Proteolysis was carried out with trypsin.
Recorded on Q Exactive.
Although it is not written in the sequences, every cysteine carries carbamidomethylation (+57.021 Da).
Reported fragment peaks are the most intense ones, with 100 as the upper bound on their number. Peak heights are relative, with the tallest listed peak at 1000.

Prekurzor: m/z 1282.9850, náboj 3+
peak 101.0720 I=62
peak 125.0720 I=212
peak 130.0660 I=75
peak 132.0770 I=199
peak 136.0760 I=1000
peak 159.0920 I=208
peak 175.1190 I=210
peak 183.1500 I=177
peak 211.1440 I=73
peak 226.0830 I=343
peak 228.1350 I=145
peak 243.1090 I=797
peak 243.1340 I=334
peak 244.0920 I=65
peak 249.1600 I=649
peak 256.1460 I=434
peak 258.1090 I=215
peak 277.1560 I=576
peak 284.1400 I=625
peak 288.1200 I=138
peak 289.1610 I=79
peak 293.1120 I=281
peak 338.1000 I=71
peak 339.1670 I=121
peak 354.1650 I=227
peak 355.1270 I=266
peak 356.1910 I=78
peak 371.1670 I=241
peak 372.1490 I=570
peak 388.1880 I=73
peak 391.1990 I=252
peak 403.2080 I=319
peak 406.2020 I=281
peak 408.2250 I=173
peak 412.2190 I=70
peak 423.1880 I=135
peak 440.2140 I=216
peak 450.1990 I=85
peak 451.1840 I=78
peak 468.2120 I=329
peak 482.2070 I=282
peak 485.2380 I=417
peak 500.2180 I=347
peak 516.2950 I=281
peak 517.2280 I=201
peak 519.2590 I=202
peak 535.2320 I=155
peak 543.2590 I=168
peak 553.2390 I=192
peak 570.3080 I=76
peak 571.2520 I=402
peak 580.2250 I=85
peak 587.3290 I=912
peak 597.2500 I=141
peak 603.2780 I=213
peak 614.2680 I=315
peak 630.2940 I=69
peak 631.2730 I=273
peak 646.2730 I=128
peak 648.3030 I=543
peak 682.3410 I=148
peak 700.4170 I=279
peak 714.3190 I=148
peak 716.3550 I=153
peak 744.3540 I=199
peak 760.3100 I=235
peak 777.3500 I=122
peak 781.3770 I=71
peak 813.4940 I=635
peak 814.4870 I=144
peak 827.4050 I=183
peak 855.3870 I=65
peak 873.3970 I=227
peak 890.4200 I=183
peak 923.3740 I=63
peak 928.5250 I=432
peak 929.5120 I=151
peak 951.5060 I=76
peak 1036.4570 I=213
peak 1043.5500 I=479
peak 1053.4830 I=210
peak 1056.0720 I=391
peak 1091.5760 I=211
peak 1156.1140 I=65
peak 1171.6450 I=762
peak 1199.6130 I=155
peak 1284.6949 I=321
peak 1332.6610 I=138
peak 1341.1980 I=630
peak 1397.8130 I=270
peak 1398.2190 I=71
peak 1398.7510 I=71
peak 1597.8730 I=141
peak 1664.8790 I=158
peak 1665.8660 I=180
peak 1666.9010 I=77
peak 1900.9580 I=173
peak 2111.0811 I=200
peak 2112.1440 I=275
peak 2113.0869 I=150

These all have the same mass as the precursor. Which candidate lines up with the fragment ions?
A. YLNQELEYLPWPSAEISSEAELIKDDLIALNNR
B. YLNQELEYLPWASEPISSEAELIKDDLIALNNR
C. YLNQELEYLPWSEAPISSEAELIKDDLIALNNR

C, which is YLNQELEYLPWSEAPISSEAELIKDDLIALNNR. Ion types: b and y; matched: 21 for A, 22 for B and 24 for C.

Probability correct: 0.99
Assignments: immonium Q (101.07); immonium Y (136.08); immonium W (159.09); y1 (175.12); LP-CO internal (183.15); LP internal (211.14); LN internal (228.14); NQ internal (243.11); EL internal (243.13); a2 (249.16); PW-CO internal (256.15); QE internal (258.11); b2 (277.16); PW internal (284.14); SEA internal (288.12); y2 (289.16); EY internal (293.11); LNQ internal (356.19); b3 (391.20); y3 (403.21); LNQE internal (485.24); PWSE internal (500.22); y4 (516.30); b4 (519.26); y5-NH3 (570.31); PWSEA internal (571.25); y5 (587.33); b5-H2O (630.29); b5-NH3 (631.27); b5 (648.30); y6 (700.42); b6-NH3 (744.35); y7 (813.49); b7-NH3 (873.40); b7 (890.42); y8 (928.53); b8-NH3 (1036.46); y9 (1043.55); b8 (1053.48); y19(2+) (1056.07); y20(2+) (1091.58); y21(2+) (1156.11); y10 (1171.65); y22(2+) (1199.61); y24-NH3(2+) (1332.66); y24(2+) (1341.20); y12 (1397.81); y14 (1597.87); y29(2+) (1664.88)